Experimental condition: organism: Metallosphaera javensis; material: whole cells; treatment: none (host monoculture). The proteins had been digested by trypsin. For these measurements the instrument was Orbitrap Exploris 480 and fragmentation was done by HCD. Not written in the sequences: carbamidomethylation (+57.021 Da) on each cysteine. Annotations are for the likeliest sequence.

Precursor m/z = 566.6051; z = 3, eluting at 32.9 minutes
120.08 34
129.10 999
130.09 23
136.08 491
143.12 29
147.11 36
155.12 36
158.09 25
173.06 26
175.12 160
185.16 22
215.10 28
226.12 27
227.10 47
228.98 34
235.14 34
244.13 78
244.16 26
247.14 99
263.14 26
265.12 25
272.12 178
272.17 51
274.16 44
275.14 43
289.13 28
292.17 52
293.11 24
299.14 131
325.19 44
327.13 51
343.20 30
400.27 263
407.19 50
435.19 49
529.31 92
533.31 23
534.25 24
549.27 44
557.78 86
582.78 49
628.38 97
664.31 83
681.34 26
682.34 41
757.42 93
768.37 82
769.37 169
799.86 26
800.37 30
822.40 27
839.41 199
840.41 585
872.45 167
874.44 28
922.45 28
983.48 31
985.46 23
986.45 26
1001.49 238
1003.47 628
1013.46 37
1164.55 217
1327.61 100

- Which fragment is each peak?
  y1 +K = 147.11, y3 +PR = 400.27, y4 +E = 529.31, y5 +V = 628.38, y6 +E = 757.42, y7 +D = 872.45, y8 +E = 1001.49, y9 +Y = 1164.55, y9 2+ = 582.78, y10 +Y = 1327.61, y10 2+ = 664.31, b2 +VN(+0.98) = 215.10, b3 +G = 272.12, b5 +VY = 534.25, y1-H2O = 129.10, y1-NH3 = 130.09, y8-H2O = 983.48, a3 = 244.13, internal-N(+0.98)GVY = 435.19, immonium Y = 136.08

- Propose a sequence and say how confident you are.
  VN(+0.98)GVYYEDEVEPRK
How sure: 0.99